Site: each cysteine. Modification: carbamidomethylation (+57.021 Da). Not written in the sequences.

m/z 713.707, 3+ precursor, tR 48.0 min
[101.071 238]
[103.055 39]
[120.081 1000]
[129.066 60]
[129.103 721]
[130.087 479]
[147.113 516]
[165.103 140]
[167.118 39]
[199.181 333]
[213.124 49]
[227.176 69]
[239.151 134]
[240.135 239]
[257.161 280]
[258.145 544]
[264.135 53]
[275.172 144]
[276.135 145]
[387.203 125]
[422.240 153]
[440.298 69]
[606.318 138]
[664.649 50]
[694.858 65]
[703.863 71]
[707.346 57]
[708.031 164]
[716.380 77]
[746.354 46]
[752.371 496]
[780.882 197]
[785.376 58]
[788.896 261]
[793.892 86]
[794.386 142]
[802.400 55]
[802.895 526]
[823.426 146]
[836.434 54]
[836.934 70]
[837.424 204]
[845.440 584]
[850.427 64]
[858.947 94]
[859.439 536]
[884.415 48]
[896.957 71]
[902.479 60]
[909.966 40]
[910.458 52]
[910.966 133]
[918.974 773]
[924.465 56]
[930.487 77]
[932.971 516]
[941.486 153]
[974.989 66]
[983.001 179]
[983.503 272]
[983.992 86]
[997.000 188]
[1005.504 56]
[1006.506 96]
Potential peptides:
- IIGRCTGTATNSRDTIFQK	confident, 99%
Mods: only the fixed ones
Calculated mass: 2138.0902 Da
Share of listed intensity explained: 60%
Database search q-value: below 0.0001
Protein match: Protein kinase C delta type (Prkcd, P28867)
Residues: 204-222
Order not fixed by the main ion series: G3-R4, C5-T8, T10-R13
Explained peaks:
y1	147.113
y2	275.172
y3	422.240
b2	227.176
b4	440.298
b8	859.439
b9	930.487
b13++	694.858
b14++	752.371
b15++	802.895
b17++	932.971
b18++	997.000
y1-H2O	129.103
y1-NH3	130.087
y2-H2O	257.161
y2-NH3	258.145
b15-H2O++	793.892
b15-NH3++	794.386
b16-H2O++	850.427
b17-NH3++	924.465
a2	199.181
precursor-NH3+++	708.031
int. FQ	276.135
Q immonium	101.071
F immonium	120.081

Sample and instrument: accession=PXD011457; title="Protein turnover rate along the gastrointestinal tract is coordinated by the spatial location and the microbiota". Organism of origin: Mus musculus. Conditions of this sample: fraction: SAX fraction pH 11. Digest: trypsin. Fragmentation technique: HCD.